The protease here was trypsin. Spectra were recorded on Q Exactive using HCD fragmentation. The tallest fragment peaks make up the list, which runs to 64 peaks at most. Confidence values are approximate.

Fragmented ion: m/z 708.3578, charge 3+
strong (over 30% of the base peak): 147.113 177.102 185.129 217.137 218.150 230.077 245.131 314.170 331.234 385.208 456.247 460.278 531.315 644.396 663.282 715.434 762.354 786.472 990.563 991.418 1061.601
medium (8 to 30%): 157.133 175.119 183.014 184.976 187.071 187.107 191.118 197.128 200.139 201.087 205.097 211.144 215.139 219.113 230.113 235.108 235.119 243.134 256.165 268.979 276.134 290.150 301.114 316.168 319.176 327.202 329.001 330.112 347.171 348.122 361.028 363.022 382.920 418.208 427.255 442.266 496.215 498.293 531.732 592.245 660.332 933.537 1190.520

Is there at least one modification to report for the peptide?
Yes. Modification entry: oxidation on M5.

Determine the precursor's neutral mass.
Evaluating 3 × (m/z − 1.00728) gives 2122.052 Da.

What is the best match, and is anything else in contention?
* MLAEM[+15.9949]AVNDAAGFAALAEIAK: 0.99

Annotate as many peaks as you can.
147.113 (y1+), 157.133 (LA-CO internal), 177.102 (GF-CO internal), 185.129 (LA internal), 187.071 (DA internal), 191.118 (FA-CO internal), 200.139 (y2-H2O+), 201.087 (AE internal), 205.097 (GF internal), 215.139 (EI-CO internal), 217.137 (a2+), 218.150 (y2+), 219.113 (FA internal), 230.077 (ND internal), 243.134 (EI internal), 245.131 (b2+), 256.165 (AAL internal), 276.134 (AGF internal), 290.150 (FAA internal), 301.114 (NDA internal), 314.170 (LAE internal), 316.168 (b3+), 327.202 (AALA internal), 330.112 (AEM[+15.9949]-H2O internal), 331.234 (y3+), 347.171 (AAGF internal), 348.122 (AEM[+15.9949] internal), 385.208 (ALAE internal), 427.255 (LAEI internal), 442.266 (y4-H2O+), 460.278 (y4+), 531.315 (y5+), 592.245 (b5+), 644.396 (y6+), 663.282 (b6+), 715.434 (y7+), 762.354 (b7+), 786.472 (y8+), 933.537 (y9+), 990.563 (y10+), 991.418 (b9+), 1061.601 (y11+), 1190.520 (b12+)

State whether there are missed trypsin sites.
There are none.

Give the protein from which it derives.
Large ribosomal subunit protein bL20 (rplT, C7GFZ9), residues 94 to 114.